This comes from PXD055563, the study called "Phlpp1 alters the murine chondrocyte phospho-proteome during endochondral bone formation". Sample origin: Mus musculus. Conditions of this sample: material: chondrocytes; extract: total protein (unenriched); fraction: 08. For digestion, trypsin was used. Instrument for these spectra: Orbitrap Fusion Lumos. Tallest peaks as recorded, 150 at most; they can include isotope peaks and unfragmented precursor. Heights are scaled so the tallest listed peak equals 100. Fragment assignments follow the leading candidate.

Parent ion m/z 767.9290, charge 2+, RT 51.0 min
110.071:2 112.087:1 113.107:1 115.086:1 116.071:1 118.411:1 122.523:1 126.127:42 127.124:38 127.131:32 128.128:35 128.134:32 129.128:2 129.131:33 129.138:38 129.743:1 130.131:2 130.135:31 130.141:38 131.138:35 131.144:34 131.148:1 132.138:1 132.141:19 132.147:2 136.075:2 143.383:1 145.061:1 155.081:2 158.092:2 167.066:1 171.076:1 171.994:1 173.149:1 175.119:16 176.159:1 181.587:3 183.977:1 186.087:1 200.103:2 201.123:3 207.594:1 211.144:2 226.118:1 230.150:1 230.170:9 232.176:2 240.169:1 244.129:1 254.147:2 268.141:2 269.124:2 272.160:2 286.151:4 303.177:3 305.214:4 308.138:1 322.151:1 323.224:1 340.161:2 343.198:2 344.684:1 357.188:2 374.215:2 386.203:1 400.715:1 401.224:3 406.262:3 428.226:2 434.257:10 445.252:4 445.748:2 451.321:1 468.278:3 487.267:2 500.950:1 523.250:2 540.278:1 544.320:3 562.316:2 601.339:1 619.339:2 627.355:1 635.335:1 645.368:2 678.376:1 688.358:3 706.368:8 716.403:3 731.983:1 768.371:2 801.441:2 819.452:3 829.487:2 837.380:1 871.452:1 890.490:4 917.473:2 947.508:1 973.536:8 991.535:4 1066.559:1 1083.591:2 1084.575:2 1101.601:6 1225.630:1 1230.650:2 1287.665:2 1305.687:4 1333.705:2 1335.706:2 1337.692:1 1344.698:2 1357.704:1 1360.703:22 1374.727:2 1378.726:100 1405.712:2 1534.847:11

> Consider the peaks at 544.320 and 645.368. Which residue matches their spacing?
The distance between the peaks is 101.048, which fits the residue mass of threonine (T), 101.048.

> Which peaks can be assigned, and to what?
175.119 = y1 +R, 303.177 = y2 +Q, 374.215 = y3 +A, 445.252 = y4 +A, 544.320 = y5 +V, 645.368 = y6 +T, 716.403 = y7 +A, 829.487 = y8 +L, 973.536 = y10 +GS, 1101.601 = y11 +Q, 434.257 = b1 +(+304.21)-E, 562.316 = b2 +Q, 619.339 = b3 +G, 706.368 = b4 +S, 819.452 = b5 +L, 890.490 = b6 +A, 991.535 = b7 +T, 158.092 = y1-NH3, 286.151 = y2-NH3, 357.188 = y3-NH3, 428.226 = y4-NH3, 627.355 = y6-H2O, 1083.591 = y11-H2O, 1084.575 = y11-NH3, 688.358 = b4-H2O, 801.441 = b5-H2O, 406.262 = a1, 678.376 = a4, 1534.847 = precursor, 272.160 = int SLA, 343.198 = int ATVA, 386.203 = int QGSL, 112.087 = imm. R-NH3, 305.214 = intact tag, 126.127 = reporter, 127.124 = reporter, 127.131 = reporter, 128.128 = reporter, 128.134 = reporter, 129.128 = reporter, 129.131 = reporter, 129.138 = reporter, 130.131 = reporter, 130.135 = reporter, 130.141 = reporter, 131.138 = reporter, 131.144 = reporter, 131.148 = reporter, 132.138 = reporter, 132.141 = reporter, 132.147 = reporter

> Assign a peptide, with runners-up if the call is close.
(+304.21)-EQGSLATVAAQR - almost certain, 99%

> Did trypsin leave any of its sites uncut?
Zero missed sites.